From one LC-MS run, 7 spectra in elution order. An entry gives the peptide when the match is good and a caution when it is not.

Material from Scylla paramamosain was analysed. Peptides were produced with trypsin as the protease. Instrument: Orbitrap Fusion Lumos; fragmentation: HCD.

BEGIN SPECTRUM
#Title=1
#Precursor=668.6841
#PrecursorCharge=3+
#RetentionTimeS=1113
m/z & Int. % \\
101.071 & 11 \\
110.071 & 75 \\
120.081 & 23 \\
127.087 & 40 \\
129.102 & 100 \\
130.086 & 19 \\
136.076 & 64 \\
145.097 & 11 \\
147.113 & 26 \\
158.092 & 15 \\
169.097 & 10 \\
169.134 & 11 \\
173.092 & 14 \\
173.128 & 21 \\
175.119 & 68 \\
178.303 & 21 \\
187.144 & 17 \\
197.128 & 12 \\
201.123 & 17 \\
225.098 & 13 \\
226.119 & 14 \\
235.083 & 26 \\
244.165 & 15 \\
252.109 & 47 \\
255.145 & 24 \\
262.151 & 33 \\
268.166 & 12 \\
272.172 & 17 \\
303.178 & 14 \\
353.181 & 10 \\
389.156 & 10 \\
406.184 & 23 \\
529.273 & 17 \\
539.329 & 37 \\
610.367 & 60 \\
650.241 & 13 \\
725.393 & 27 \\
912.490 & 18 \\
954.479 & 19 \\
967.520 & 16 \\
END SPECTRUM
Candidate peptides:
* VKNN[+0.9840]GHSAQVEIDAPVAPR at M+1: 70%
* VKN[+0.9840]NGHSAQVEIDAPVAPR at M+1: 15%
* none of these: 15%
Matched peaks under the best match: imm Q at 101.071 | imm H at 110.071 | y1-NH3 at 158.092 | y1 at 175.119 | y2-NH3 at 255.145 | int(APV) at 268.166 | y2 at 272.172 | y5 at 539.329 | y6 at 610.367 | y7 at 725.393 | y9 at 967.520

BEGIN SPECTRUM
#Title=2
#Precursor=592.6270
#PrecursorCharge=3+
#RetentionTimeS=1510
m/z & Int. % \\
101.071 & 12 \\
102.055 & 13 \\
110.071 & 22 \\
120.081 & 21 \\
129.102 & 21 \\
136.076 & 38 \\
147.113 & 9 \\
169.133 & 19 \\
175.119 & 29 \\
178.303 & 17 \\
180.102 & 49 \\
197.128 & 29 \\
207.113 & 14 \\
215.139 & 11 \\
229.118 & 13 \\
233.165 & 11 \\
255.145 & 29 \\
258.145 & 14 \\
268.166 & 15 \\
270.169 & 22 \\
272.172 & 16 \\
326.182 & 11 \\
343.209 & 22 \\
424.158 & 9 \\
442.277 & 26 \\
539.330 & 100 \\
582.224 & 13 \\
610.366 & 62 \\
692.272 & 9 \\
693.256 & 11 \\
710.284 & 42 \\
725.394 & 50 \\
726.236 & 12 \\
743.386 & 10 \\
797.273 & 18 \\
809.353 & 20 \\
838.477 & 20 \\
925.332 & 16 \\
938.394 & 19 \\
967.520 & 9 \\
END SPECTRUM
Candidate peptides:
* NN[+0.9840]GHSAQVEIDAPVAPR: 80%
* N[+0.9840]NGHSAQVEIDAPVAPR: 15%
Matched peaks under the best match: imm Q at 101.071 | imm E at 102.055 | imm H at 110.071 | int(PV-CO) at 169.133 | y1 at 175.119 | int(PV) at 197.128 | int(VE) at 229.118 | y2-NH3 at 255.145 | int(APV) at 268.166 | y5 2+ at 270.169 | y2 at 272.172 | y3-NH3 at 326.182 | y3 at 343.209 | b4 at 424.158 | y4 at 442.277 | y5 at 539.330 | b6 at 582.224 | y6 at 610.366 | b7-H2O at 692.272 | b7-NH3 at 693.256 | b7 at 710.284 | y7 at 725.394 | b8 at 809.353 | y8 at 838.477 | b9 at 938.394 | y9 at 967.520

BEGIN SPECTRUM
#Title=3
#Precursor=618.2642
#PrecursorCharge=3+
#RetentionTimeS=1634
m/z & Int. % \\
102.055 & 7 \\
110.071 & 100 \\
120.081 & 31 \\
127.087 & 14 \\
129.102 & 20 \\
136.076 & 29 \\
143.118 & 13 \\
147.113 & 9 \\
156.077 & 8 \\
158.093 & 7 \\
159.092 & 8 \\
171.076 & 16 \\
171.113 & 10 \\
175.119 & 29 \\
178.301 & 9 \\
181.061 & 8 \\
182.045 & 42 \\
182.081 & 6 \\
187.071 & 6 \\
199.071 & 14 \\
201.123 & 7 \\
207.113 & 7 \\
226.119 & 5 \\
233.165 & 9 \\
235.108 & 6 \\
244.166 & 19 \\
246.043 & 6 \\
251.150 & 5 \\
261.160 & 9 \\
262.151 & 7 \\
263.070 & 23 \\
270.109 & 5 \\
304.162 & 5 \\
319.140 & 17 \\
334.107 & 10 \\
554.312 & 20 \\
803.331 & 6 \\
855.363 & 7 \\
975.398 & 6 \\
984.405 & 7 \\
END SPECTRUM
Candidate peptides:
* DM[+15.9949]AVEGLHESTSFNHY: 90%
Matched peaks: imm E at 102.055 | imm H at 110.071 | imm F at 120.081 | imm Y at 136.076 | int(AV-CO) at 143.118 | int(AV) at 171.113 | y1 at 182.081 | int(EG) at 187.071 | b2-CH4SO at 199.071 | int(SF-CO) at 207.113 | int(SF) at 235.108 | int(LH) at 251.150 | b2 at 263.070 | b3-CH4SO at 270.109 | y2 at 319.140 | b3 at 334.107 | y7 at 855.363 | y8 at 984.405

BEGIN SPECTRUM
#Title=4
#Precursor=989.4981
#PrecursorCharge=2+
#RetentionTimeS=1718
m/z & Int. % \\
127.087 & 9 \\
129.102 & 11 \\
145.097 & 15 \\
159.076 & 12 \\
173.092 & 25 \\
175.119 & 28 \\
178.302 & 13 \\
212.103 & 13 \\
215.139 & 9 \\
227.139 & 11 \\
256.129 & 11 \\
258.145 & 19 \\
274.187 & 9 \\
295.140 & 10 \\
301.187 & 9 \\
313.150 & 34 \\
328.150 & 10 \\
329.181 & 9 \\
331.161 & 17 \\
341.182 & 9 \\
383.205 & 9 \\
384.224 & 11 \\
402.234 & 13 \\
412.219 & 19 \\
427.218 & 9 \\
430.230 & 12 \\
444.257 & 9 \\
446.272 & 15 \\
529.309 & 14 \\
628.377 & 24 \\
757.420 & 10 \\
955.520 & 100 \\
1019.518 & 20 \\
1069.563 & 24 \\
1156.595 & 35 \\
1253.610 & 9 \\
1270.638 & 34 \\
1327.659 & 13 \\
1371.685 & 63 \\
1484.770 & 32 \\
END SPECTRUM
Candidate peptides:
* TATGVITNSNPTEVM[+15.9949]ATVR: 90%
Matched peaks: a2 at 145.097 | b2 at 173.092 | y1 at 175.119 | b3-H2O at 256.129 | int(TGV) at 258.145 | y2 at 274.187 | b4-H2O at 313.150 | int(PTE) at 328.150 | int(ITN) at 329.181 | b4 at 331.161 | a5 at 402.234 | b5-H2O at 412.219 | int(PTEV) at 427.218 | b5 at 430.230 | y4 at 446.272 | y5-CH4SO at 529.309 | y6-CH4SO at 628.377 | y7-CH4SO at 757.420 | y9-CH4SO at 955.520 | y9 at 1019.518 | y10-CH4SO at 1069.563 | y11-CH4SO at 1156.595 | y12-CH4SO at 1270.638 | y13-CH4SO at 1371.685 | y14-CH4SO at 1484.770

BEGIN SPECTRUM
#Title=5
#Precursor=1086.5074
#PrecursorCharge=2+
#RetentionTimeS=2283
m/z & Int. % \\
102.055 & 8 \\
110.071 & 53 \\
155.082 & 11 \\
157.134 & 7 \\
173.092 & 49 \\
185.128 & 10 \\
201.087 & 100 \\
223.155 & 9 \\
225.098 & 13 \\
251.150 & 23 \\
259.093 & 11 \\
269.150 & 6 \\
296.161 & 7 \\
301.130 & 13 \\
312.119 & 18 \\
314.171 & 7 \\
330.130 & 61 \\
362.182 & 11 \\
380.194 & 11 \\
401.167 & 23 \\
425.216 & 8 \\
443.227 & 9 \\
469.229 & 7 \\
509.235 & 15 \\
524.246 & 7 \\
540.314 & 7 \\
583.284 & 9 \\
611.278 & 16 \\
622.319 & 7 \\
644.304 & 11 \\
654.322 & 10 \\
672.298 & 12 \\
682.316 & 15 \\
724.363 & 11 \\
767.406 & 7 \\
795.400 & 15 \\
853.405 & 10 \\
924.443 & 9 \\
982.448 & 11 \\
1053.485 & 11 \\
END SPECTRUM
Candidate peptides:
* AEEALASGSELHLEEYHSSL: 60%
* none of these: 40%
Matched peaks: imm E at 102.055 | imm H at 110.071 | int(AL-CO) at 157.134 | a2 at 173.092 | int(AL) at 185.128 | b2 at 201.087 | int(LH-CO) at 223.155 | int(HS) at 225.098 | int(LH) at 251.150 | int(EE) at 259.093 | int(EAL-H2O) at 296.161 | int(YH) at 301.130 | b3-H2O at 312.119 | int(EAL) at 314.171 | b3 at 330.130 | int(ELH-H2O) at 362.182 | int(ELH) at 380.194 | b4 at 401.167 | y4-H2O at 425.216 | y4 at 443.227 | int(HLEE) at 509.235 | b7-H2O at 654.322

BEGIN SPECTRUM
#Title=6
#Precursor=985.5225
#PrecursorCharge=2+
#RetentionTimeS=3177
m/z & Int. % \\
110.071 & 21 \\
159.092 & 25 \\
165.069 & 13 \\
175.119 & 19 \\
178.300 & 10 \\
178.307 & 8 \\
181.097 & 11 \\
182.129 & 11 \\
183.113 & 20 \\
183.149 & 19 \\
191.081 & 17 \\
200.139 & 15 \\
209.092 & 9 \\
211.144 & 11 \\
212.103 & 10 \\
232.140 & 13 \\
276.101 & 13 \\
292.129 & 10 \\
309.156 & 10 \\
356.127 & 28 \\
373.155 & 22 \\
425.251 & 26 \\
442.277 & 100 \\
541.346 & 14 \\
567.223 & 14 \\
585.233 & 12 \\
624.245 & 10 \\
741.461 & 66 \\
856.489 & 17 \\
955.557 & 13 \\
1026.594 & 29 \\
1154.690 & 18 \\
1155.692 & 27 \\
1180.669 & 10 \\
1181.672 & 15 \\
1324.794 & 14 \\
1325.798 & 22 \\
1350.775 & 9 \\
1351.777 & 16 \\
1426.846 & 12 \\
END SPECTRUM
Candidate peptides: unassigned

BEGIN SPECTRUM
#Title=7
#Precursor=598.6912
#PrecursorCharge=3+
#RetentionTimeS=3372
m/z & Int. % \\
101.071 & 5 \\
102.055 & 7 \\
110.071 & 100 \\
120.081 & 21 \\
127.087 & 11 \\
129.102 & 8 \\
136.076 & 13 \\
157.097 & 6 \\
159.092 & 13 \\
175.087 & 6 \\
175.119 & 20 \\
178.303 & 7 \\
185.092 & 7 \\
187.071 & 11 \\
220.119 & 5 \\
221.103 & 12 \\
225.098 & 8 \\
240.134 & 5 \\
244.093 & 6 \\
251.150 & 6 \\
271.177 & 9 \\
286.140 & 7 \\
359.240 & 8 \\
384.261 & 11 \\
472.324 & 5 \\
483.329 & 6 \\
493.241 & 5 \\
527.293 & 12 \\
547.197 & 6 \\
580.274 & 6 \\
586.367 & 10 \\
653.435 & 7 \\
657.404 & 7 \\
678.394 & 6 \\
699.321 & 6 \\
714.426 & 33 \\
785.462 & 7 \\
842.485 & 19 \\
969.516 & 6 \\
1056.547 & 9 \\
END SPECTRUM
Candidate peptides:
* VK[+43.0058]LVIGLGEGAGANILAR: 75%
* [+43.0058]-VKLVIGLGEGAGANILAR: 10%
Matched peaks under the best match: imm E at 102.055 | b2-H2O 2+ at 127.087 | y1 at 175.119 | int(GEG) at 244.093 | b2 at 271.177 | y3 at 359.240 | b3 at 384.261 | y4 at 472.324 | b4 at 483.329 | y5 at 586.367 | b6 at 653.435 | y6 at 657.404 | y7 at 714.426 | y8 at 785.462 | y9 at 842.485